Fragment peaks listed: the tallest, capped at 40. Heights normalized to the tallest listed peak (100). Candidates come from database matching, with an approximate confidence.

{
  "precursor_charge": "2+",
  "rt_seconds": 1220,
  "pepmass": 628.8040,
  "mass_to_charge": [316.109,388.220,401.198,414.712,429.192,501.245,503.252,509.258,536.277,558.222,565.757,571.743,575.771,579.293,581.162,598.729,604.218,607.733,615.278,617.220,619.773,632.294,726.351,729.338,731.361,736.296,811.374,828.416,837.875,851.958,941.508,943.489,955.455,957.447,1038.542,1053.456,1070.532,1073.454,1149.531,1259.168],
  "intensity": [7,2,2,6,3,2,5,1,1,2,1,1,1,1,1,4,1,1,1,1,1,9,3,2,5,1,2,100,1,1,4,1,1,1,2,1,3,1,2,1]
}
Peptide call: GEELPVEDVNR - 99%
Molecular formula: C52H85N15O21
Theoretical neutral mass: 1255.6044 Da
Explained intensity: 79%
Bonds covered: 7 of 10
From protein: PRP1 splicing factor N-terminal domain-containing protein (PDIGIT_LOCUS8599, A0A9W4UIK4)
Taxon: Periconia digitata
Residues whose order the peaks leave open: G1-E2, V9-R11
Labelled peaks:
m/z 828.416: y7
m/z 632.294: y5
m/z 316.109: b3
m/z 414.712: y7^2
m/z 503.252: y4
m/z 731.361: y6
m/z 941.508: y8
m/z 1070.532: y9
m/z 429.192: b4
m/z 811.374: y7-NH3
m/z 388.220: y3
m/z 401.198: a4
m/z 615.278: y5-NH3

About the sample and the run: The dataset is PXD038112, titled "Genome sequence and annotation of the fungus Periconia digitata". The analysed material came from Periconia digitata. Experimental condition: strain: Y3 (CNCM I-4278); material: mycelium. Proteins were cut into peptides with trypsin. Mass spectrometer: timsTOF Pro.